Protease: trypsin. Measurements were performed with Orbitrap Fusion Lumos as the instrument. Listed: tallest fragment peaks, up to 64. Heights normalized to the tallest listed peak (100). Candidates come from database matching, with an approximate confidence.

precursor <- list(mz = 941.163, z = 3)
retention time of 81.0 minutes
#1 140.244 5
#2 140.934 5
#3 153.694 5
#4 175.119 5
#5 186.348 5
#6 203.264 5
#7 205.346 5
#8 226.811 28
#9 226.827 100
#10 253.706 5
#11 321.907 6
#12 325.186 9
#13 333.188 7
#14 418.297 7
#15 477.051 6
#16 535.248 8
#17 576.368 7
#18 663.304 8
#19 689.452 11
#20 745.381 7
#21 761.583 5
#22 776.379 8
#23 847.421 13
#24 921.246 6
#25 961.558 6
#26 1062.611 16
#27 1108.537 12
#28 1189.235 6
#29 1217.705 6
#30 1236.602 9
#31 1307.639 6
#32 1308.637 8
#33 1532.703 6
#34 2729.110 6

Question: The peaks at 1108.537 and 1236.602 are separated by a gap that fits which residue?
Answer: Measured gap 128.065 versus residue mass 128.059: a match to glutamine (Q).

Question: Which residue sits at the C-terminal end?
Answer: Arginine, written R.

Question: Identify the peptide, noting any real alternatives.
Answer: [+304.2071]-LGTLTGNTPLNQAQNFALQSDSAR
Confidence: 0.99

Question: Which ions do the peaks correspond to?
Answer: y1 175.119 | y3 333.188 | y5 535.248 | y6 663.304 | y7 776.379 | y8 847.421 | y10 1108.537 | y11 1236.602 | y12 1307.639 | b1 418.297 | b3 576.368 | b4 689.452 | b7 961.558 | b8 1062.611 | y14-NH3 1532.703 | int PLN 325.186 | y12 M+1 1308.637

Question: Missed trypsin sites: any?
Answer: No.